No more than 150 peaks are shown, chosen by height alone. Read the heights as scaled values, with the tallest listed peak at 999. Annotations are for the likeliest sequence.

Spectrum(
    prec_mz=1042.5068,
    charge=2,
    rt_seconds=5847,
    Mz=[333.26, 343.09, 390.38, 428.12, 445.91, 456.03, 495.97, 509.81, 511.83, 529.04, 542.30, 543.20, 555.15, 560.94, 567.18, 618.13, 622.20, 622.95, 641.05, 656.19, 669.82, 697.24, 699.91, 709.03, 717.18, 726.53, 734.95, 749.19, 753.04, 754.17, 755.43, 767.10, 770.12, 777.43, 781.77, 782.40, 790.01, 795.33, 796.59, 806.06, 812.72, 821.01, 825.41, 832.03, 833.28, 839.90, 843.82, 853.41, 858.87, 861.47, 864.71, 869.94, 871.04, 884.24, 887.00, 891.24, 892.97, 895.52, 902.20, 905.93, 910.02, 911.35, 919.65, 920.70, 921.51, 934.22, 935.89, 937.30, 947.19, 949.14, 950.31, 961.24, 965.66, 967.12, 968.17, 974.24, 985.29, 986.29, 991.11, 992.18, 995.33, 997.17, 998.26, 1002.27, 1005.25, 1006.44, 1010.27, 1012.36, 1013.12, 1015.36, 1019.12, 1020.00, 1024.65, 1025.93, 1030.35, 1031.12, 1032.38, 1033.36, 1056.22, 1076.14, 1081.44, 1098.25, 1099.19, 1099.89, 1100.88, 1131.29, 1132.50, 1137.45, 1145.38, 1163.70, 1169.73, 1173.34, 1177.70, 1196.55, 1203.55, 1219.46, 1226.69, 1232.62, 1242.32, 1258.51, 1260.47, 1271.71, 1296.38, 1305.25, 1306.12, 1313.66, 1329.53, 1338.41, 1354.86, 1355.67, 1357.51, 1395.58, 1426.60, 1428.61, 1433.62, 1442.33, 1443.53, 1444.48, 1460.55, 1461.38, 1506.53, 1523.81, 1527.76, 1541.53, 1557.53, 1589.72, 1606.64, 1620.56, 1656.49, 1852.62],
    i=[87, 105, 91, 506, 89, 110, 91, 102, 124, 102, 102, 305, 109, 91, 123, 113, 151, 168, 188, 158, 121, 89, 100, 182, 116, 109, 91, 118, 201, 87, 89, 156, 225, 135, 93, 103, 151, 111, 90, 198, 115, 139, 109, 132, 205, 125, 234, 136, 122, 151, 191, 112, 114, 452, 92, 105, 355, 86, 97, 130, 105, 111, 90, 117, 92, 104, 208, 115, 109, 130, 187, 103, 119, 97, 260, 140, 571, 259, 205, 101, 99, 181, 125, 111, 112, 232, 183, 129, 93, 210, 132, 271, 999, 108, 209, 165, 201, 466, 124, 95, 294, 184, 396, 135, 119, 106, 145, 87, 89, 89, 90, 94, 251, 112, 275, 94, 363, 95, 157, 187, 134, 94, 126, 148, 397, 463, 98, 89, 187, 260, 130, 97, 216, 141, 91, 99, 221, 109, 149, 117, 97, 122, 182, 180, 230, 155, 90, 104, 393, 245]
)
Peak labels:
y4 428.12
y5 +D 543.20
y6 +I 656.19
y7 +N 770.12
y8 +N 884.24
y9 +T 985.29
y10 +I 1098.25
y11 +Q 1226.69
y12 +S 1313.66
y13 +L 1426.60
y14 +T 1527.76
y17(2+) +ADA 892.97
b10 1099.19
b14 1541.53
b15 +D 1656.49
b17 +PV 1852.62
a3 343.09
a5 529.04
b12-H2O or y12-NH3 1296.38
prec-H2O(2+) 1033.36
Putative peptide: AC(nem)ADATLSQITNNIDPVGR - 99%
Modified residues: N-ethylmaleimide on C2; Backbone bonds with an ion: 13 of 18; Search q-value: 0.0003; Order taken from the database: A1-C2, A3-A5, P16-V17, G18-R19

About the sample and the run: Proteins were cut into peptides with trypsin. The measurements used Orbitrap Fusion Lumos as the mass spectrometer and CID for fragmentation. Low-resolution MS/MS; allow 0.5 m/z on fragment masses.